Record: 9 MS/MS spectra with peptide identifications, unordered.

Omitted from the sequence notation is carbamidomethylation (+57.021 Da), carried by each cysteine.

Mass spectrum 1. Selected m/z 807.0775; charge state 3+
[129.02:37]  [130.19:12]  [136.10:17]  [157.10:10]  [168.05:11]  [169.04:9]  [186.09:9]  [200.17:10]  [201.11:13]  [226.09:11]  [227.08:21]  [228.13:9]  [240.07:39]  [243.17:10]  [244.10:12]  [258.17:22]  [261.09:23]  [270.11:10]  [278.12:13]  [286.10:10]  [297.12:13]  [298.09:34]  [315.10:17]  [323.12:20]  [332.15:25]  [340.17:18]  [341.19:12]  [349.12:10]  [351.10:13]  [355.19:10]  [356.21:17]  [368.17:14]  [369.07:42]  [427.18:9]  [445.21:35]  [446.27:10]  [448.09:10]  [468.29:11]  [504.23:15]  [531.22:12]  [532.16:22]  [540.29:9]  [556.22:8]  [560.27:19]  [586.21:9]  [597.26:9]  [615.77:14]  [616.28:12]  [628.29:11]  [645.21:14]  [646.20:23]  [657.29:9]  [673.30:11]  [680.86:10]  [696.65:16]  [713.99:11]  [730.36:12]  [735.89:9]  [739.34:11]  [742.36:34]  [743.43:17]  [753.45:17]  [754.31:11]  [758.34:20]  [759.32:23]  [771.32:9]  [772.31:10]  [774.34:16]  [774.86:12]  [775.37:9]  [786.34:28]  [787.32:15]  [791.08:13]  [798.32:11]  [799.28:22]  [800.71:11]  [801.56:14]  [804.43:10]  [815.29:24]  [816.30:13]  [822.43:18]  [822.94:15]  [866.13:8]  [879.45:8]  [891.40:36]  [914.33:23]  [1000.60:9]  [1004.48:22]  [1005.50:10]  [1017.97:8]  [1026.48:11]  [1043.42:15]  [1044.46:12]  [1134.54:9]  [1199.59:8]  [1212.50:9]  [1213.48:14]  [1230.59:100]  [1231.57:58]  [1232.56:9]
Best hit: QGEAYNIGVEKPEISMLDLANK
Confidence: very strong
Ions assigned: [(261.09, "y2"), (332.15, "y3"), (445.21, "y4"), (560.27, "y5"), (673.30, "y6"), (804.43, "y7"), (891.40, "y8"), (1004.48, "y9"), (1230.59, "y11"), (615.77, "y11^2+"), (822.43, "y15^2+"), (186.09, "b2"), (315.10, "b3"), (129.02, "y1-18"), (244.10, "y2-17"), (427.18, "y4-18"), (786.34, "y7-18"), (168.05, "b2-18"), (298.09, "b3-17"), (369.07, "b4-17"), (532.16, "b5-17"), (645.21, "b6-18"), (646.20, "b6-17"), (758.34, "b7-18"), (759.32, "b7-17"), (815.29, "b8-18"), (1043.42, "b10-18"), (136.10, "Y immonium"), (446.27, "y4 M+1"), (1005.50, "y9 M+1"), (1044.46, "b10-18 M+1"), (1231.57, "y11 M+1")]

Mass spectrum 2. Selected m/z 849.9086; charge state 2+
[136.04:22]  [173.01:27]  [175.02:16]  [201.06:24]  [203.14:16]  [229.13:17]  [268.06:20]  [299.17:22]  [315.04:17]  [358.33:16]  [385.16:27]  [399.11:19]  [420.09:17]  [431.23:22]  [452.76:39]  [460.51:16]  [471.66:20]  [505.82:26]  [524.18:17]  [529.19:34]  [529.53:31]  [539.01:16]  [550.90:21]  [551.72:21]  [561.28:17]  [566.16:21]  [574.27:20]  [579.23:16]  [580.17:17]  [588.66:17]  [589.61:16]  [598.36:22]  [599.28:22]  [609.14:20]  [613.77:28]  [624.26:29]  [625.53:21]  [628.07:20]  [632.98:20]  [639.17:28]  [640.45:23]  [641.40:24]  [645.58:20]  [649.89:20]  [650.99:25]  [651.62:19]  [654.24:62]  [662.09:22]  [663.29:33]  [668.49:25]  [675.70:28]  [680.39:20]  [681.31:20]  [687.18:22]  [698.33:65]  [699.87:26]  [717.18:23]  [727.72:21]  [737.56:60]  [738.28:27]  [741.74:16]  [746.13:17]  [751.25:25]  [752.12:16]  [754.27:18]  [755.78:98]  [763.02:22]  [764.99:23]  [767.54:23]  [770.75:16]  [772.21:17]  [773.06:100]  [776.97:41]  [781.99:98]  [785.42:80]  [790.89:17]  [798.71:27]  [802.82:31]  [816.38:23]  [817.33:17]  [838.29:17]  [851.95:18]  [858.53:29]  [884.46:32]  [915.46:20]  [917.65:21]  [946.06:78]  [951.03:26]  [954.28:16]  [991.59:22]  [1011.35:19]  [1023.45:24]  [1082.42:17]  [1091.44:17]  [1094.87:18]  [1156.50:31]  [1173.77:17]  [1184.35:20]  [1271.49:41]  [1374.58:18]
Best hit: (ac)-ASINPQETAAENFHK
Confidence: strong
Ions assigned: [(431.23, "y3"), (816.38, "y7"), (1271.49, "y11"), (201.06, "b2"), (954.28, "b9"), (776.97, "b14^2+"), (173.01, "a2")]

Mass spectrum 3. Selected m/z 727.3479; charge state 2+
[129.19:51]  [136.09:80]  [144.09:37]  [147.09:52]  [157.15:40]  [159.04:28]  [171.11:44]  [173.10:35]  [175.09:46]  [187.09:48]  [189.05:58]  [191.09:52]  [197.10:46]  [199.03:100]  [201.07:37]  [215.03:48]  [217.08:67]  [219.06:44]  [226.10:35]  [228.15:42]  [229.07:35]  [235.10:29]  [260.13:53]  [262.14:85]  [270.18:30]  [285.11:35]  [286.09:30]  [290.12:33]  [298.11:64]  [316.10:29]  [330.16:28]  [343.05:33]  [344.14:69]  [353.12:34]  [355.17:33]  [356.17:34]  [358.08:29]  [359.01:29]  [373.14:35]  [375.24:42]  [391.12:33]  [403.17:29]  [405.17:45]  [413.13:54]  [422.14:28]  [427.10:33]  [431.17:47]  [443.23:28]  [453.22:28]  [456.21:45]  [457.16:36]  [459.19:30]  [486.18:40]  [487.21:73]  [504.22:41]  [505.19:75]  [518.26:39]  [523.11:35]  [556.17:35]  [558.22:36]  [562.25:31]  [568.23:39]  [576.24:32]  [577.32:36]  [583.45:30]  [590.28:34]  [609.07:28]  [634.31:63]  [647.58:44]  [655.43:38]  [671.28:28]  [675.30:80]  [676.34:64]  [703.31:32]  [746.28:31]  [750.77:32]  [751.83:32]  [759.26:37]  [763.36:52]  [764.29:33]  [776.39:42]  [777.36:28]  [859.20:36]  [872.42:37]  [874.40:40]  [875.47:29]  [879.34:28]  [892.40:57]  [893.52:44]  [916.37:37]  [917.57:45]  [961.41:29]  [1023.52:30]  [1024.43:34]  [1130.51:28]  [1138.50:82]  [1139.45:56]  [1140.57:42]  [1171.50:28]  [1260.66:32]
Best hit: DTVDMEEFNLLK
Confidence: very strong
Ions assigned: [(147.09, "y1"), (260.13, "y2"), (373.14, "y3"), (487.21, "y4"), (634.31, "y5"), (763.36, "y6"), (892.40, "y7"), (1023.52, "y8"), (1138.50, "y9"), (217.08, "b2"), (316.10, "b3"), (431.17, "b4"), (562.25, "b5"), (355.17, "y3-18"), (199.03, "b2-18"), (298.11, "b3-18"), (413.13, "b4-18"), (189.05, "a2"), (403.17, "a4"), (1139.45, "y9 M+1")]

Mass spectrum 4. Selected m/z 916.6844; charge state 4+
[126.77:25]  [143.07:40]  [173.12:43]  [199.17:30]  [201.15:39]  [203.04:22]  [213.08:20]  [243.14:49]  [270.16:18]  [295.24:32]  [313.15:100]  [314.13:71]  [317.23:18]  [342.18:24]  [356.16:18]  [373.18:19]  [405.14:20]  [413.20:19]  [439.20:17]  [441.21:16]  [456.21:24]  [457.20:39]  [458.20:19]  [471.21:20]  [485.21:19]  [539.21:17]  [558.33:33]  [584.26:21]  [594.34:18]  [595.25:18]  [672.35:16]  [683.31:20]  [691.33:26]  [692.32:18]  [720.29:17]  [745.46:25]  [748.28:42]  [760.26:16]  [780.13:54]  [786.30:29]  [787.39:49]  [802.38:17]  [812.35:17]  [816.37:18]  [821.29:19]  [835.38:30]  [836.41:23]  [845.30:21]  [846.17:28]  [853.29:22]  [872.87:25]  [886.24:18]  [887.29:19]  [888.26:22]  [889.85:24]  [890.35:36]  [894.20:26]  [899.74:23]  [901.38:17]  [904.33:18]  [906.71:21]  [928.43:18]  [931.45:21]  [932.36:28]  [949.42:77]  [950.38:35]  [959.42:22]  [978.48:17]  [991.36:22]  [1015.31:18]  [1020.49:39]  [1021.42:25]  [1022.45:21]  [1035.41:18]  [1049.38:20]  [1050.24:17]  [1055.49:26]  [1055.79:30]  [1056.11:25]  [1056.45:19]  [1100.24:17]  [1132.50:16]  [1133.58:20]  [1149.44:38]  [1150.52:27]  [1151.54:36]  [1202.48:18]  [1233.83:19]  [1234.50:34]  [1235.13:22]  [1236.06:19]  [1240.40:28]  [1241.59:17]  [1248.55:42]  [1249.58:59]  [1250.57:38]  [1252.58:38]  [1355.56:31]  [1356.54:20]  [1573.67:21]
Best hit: TVIVPDDSNDDHKLTEAYTDVGVMVNSGPFNGEK
Confidence: strong
Ions assigned: [(594.34, "y5"), (691.33, "y6"), (748.28, "y7"), (835.38, "y8"), (949.42, "y9"), (786.30, "y22^3+"), (201.15, "b2"), (413.20, "b4"), (890.35, "b16^2+"), (931.45, "y9-18"), (932.36, "y9-17"), (173.12, "a2"), (950.38, "y9 M+1")]

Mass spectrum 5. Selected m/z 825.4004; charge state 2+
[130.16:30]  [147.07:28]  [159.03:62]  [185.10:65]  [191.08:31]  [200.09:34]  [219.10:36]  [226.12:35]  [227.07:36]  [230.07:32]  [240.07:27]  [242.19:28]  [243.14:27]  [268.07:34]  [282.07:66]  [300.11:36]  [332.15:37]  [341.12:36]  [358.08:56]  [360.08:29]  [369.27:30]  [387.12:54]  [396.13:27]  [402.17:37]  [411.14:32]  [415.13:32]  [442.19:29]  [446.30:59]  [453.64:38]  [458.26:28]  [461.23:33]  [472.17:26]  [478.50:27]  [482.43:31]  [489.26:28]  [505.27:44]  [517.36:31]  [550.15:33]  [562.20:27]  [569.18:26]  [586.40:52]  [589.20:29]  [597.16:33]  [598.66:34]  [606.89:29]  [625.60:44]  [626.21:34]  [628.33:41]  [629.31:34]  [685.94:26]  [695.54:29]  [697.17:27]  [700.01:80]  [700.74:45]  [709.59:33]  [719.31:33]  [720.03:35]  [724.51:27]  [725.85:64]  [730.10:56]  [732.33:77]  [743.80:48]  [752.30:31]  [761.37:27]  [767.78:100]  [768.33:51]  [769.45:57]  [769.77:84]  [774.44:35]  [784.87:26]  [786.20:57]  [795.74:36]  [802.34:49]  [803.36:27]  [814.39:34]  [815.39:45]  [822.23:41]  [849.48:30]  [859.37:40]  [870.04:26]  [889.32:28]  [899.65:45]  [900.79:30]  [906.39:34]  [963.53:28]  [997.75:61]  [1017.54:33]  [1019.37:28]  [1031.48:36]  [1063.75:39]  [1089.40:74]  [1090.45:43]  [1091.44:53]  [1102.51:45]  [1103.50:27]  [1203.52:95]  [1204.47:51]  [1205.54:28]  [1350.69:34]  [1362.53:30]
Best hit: DPSFTANDREAWLK
Confidence: very strong
Ions assigned: [(147.07, "y1"), (446.30, "y3"), (517.36, "y4"), (802.34, "y6"), (1031.48, "y8"), (1102.51, "y9"), (1203.52, "y10"), (1350.69, "y11"), (719.31, "y12^2+"), (300.11, "b3"), (242.19, "y2-18"), (282.07, "b3-18"), (185.10, "a2"), (1362.53, "a12"), (159.03, "W immonium"), (803.36, "y6 M+1"), (1103.50, "y9 M+1")]

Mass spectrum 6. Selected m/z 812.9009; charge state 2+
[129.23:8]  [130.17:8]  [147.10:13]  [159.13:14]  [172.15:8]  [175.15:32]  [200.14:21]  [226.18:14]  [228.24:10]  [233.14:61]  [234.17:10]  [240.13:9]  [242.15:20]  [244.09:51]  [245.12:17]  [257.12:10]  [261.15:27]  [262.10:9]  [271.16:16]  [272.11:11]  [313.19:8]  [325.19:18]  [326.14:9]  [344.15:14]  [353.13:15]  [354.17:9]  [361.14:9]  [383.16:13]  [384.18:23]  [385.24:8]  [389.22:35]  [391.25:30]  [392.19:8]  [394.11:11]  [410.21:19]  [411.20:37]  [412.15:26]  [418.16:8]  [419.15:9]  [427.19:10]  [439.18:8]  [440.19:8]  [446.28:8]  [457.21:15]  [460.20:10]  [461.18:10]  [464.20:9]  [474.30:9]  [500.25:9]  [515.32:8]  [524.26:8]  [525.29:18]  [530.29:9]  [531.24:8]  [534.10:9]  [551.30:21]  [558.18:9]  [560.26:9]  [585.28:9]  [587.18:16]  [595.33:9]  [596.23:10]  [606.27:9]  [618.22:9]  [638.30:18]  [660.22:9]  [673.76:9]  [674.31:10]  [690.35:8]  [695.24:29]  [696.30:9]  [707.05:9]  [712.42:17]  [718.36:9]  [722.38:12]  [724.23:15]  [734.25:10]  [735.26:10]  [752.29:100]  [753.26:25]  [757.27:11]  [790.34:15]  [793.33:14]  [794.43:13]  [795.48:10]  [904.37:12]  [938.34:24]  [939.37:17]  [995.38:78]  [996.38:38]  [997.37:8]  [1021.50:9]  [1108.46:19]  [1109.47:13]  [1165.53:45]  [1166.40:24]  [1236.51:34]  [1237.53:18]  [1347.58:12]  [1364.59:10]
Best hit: FLQAGLGWGGSCFPK
Confidence: very strong
Ions assigned: [(147.10, "y1"), (244.09, "y2"), (391.25, "y3"), (551.30, "y4"), (638.30, "y5"), (695.24, "y6"), (752.29, "y7"), (938.34, "y8"), (995.38, "y9"), (1108.46, "y10"), (1165.53, "y11"), (1236.51, "y12"), (1364.59, "y13"), (261.15, "b2"), (389.22, "b3"), (460.20, "b4"), (734.25, "y7-18"), (1347.58, "y13-17"), (500.25, "b5-17"), (233.14, "a2"), (361.14, "a3"), (159.13, "W immonium"), (392.19, "y3 M+1"), (696.30, "y6 M+1"), (753.26, "y7 M+1"), (939.37, "y8 M+1"), (996.38, "y9 M+1"), (1109.47, "y10 M+1"), (1166.40, "y11 M+1"), (1237.53, "y12 M+1")]

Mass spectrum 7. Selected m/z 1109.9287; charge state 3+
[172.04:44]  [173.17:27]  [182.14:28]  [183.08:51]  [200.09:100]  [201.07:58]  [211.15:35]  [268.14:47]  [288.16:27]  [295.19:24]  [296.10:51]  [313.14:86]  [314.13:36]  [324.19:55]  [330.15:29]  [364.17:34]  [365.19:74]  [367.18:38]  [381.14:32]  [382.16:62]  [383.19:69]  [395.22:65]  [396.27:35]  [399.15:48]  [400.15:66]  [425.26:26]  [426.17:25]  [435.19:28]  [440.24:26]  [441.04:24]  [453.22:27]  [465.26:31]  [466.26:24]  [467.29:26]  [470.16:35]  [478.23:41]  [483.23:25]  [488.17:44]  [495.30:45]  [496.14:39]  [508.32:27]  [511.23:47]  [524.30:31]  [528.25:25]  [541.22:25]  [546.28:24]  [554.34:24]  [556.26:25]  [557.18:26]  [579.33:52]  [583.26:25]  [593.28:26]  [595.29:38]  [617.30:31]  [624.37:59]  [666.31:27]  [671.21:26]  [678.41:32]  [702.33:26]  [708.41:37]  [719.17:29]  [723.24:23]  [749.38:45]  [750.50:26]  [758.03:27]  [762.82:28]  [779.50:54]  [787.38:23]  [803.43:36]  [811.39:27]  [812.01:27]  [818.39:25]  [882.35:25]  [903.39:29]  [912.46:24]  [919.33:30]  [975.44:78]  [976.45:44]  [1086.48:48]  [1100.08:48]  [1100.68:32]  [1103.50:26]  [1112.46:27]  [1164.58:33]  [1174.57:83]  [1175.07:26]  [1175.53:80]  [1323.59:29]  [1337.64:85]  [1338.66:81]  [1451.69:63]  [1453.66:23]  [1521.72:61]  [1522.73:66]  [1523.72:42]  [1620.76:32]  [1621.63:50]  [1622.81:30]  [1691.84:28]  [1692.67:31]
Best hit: QAISIESEAAEPLLAIAVALYAQGDKEQSLAK
Confidence: strong
Ions assigned: [(546.28, "y5"), (803.43, "y7"), (975.44, "y9"), (1103.50, "y10"), (1174.57, "y11"), (1337.64, "y12"), (1521.72, "y14"), (1620.76, "y15"), (811.39, "y15^2+"), (1691.84, "y16"), (1100.08, "y21^2+"), (1164.58, "y22^2+"), (200.09, "b2"), (313.14, "b3"), (400.15, "b4"), (528.25, "y5-18"), (182.14, "b2-18"), (295.19, "b3-18"), (382.16, "b4-18"), (383.19, "b4-17"), (495.30, "b5-18"), (912.46, "b9-17"), (1112.46, "b11-17"), (172.04, "a2"), (976.45, "y9 M+1"), (1338.66, "y12 M+1"), (1522.73, "y14 M+1"), (1692.67, "y16 M+1")]

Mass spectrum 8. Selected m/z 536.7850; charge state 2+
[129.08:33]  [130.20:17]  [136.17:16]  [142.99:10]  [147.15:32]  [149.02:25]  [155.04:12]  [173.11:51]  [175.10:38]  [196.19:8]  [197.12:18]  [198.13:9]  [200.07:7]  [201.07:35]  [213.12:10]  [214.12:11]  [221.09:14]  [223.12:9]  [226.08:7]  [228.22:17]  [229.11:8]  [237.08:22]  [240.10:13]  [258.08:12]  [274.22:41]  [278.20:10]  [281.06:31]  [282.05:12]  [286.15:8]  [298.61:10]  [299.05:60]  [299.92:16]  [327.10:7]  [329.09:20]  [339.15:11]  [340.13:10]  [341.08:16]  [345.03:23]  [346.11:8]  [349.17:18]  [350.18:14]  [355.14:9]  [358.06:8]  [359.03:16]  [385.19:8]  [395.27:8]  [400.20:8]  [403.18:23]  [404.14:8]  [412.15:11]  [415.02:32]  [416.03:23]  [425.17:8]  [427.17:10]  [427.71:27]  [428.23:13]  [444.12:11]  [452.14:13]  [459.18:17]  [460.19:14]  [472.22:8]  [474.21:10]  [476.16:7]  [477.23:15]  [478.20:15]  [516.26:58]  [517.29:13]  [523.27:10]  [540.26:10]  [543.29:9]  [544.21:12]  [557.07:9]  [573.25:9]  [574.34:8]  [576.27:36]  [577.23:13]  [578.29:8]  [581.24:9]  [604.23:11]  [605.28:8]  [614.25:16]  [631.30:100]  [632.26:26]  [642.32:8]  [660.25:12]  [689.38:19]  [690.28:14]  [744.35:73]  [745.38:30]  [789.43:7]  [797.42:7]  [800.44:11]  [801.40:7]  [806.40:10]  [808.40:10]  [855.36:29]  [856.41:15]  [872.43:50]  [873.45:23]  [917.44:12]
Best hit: AEQIDLEVR
Confidence: very strong
Ions assigned: [(175.10, "y1"), (274.22, "y2"), (403.18, "y3"), (516.26, "y4"), (631.30, "y5"), (744.35, "y6"), (872.43, "y7"), (201.07, "b2"), (329.09, "b3"), (385.19, "y3-18"), (614.25, "y5-17"), (425.17, "b4-17"), (173.11, "a2"), (642.32, "a6"), (404.14, "y3 M+1"), (517.29, "y4 M+1"), (632.26, "y5 M+1"), (745.38, "y6 M+1"), (873.45, "y7 M+1")]

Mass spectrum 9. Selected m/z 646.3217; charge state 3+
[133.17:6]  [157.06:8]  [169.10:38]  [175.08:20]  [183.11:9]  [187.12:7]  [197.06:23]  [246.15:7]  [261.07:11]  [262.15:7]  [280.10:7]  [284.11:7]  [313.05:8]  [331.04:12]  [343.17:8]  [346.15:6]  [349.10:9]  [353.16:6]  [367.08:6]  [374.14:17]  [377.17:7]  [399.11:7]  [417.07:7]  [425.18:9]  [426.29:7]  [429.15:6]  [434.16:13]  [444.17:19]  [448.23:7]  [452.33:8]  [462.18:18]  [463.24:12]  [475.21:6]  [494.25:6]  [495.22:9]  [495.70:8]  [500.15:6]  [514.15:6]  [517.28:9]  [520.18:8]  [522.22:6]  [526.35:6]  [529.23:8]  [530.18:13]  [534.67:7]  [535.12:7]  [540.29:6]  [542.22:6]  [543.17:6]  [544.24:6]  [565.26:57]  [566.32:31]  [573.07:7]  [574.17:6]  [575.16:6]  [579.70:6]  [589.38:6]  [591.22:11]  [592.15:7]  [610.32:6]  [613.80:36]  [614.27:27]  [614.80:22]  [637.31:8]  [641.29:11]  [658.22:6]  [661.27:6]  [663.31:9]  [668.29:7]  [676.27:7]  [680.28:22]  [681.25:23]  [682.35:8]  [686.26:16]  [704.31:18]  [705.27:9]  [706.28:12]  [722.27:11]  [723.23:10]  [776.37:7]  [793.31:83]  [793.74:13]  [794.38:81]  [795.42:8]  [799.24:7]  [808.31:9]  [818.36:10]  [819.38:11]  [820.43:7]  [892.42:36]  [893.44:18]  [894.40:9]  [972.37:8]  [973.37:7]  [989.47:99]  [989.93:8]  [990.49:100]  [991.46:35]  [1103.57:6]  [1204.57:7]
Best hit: CSTIMELLPVIDNFER
Confidence: very strong
Ions assigned: [(175.08, "y1"), (565.26, "y4"), (680.28, "y5"), (793.31, "y6"), (892.42, "y7"), (989.47, "y8"), (495.22, "y8^2+"), (349.10, "b3"), (462.18, "b4"), (722.27, "b6"), (157.06, "y1-18"), (776.37, "y6-17"), (331.04, "b3-18"), (444.17, "b4-18"), (575.16, "b5-18"), (704.31, "b6-18"), (434.16, "y3-17 or a4"), (705.27, "b6-18 M+1"), (893.44, "y7 M+1")]

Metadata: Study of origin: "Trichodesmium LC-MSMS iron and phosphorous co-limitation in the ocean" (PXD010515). The sample originates from Trichodesmium erythraeum IMS101. Sample conditions: strain: IMS101. The proteins had been digested by trypsin. The data come from Orbitrap Fusion. Fragments were measured at unit resolution, so match them within 0.5 m/z.